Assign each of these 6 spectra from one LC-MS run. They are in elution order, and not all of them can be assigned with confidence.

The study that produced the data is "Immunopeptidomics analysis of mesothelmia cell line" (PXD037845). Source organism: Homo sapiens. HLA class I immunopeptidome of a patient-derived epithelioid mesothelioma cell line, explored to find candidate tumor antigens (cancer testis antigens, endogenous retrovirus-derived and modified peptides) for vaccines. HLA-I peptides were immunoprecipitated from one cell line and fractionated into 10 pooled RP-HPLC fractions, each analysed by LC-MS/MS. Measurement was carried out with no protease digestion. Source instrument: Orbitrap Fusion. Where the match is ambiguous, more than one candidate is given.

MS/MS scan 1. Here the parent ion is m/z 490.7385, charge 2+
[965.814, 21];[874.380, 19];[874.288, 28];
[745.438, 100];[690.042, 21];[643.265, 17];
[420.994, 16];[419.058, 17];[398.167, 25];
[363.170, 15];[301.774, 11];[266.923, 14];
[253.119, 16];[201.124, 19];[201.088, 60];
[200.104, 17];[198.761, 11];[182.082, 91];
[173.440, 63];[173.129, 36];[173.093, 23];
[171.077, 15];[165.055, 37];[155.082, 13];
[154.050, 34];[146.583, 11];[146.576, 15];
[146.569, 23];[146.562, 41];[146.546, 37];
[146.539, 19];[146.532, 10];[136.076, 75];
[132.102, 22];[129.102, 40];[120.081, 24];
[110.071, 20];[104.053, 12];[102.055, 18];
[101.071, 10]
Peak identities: no ion series assigned
Candidates, best first: unidentified

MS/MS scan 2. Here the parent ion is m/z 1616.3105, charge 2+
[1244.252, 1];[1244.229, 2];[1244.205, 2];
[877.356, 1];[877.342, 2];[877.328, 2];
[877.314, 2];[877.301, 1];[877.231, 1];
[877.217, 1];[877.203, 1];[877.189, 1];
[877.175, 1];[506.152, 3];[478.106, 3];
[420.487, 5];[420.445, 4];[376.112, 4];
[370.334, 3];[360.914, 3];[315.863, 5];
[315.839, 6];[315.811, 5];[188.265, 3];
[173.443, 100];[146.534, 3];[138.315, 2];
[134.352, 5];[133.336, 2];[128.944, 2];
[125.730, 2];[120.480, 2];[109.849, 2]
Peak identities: no ion series assigned
Candidates, best first: no reliable match

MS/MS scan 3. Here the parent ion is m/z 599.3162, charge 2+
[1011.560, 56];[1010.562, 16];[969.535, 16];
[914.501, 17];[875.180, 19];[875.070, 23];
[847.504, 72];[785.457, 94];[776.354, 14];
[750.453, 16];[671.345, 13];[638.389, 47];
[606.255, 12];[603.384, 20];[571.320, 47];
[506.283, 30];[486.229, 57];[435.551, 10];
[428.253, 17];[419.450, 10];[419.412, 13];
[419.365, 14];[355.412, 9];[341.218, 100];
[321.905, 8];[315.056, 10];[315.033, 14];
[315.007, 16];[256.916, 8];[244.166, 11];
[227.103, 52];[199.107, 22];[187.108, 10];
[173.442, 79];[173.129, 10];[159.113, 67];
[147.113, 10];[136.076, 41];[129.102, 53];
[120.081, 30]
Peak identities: no ion series assigned
Candidates, best first: not identified
Several fragments fit a peptide of similar m/z: SVPEFPLSPPK (2+), giving y(1) 147.113, b(2) 187.108, y(2) 244.166, y(3) 341.218, y(4) 428.253, y(6) 638.389, y(7) 785.457, y(8) 914.501

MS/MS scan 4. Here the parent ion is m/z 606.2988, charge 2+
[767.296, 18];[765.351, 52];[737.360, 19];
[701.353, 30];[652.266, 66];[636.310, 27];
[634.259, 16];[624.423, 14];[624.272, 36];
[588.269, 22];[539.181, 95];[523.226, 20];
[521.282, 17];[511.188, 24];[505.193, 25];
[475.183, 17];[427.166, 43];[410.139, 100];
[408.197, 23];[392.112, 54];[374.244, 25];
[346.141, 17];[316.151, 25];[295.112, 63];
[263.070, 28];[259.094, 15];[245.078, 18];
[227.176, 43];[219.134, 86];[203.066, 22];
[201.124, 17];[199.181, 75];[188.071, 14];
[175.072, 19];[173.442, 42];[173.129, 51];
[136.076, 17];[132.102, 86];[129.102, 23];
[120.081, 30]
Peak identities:
- internal FM[Oxidation]D, 410.139
- internal FM[Oxidation]DE, 539.181
- y(1), 132.102
- y(2), 219.134
- a(2), 199.181
- internal M[Oxidation]DE, 392.112
- b(6), 765.351
- b(2), 227.176
- b(6)-CH4SO, 701.353
- F immonium, 120.081
- b(5), 636.310
- b(3), 374.244
- y(3)-H2O, 316.151
- internal IFM[Oxidation], 408.197
- internal IFM[Oxidation]D, 523.226
- a(6), 737.360
- y(2)-H2O, 201.124
- b(4), 521.282
Candidates, best first:
1. IIFM[Oxidation]DEIDSI (0.99)
Molecular formula: C54H86N10O19S; Precursor mass error: +3.2 ppm; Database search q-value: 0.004; Organism: Homo sapiens

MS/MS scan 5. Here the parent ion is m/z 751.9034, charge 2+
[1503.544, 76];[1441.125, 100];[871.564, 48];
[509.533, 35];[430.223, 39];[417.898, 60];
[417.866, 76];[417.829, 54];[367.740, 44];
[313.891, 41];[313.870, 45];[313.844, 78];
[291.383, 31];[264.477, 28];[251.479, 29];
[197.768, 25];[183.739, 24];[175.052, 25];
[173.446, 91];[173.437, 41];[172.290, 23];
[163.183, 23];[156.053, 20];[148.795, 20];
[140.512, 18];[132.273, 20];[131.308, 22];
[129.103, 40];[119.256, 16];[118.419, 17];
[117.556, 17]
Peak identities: no ion series assigned
Candidates, best first: no peptide assigned

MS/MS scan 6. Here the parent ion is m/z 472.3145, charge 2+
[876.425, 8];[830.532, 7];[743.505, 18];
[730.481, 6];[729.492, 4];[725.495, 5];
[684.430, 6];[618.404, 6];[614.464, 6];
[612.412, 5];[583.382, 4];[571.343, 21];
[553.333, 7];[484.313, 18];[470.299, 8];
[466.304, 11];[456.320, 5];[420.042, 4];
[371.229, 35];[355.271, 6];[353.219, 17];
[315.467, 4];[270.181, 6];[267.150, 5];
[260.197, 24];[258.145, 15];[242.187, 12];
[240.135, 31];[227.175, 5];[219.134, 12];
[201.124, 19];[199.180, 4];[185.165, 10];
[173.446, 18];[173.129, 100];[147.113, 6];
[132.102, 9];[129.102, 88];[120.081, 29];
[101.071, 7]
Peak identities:
- a(2), 173.129
- internal GVLT, 371.229
- b(3)-H2O, 240.135
- y(2), 260.197
- b(6), 571.343
- b(2), 201.124
- y(7), 743.505
- b(3), 258.145
- y(2)-H2O, 242.187
- y(1), 132.102
- b(5), 470.299
- y(8), 830.532
- b(6)-H2O, 553.333
- internal GVL, 270.181
- b(7), 684.430
- y(3)-H2O, 355.271
- y(4)-H2O, 456.320
- y(7)-H2O, 725.495
Candidates, best first:
1. LSGVLTLKL (0.95)
Molecular formula: C44H82N10O12; Precursor mass error: +3.3 ppm; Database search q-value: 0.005; Organism: Homo sapiens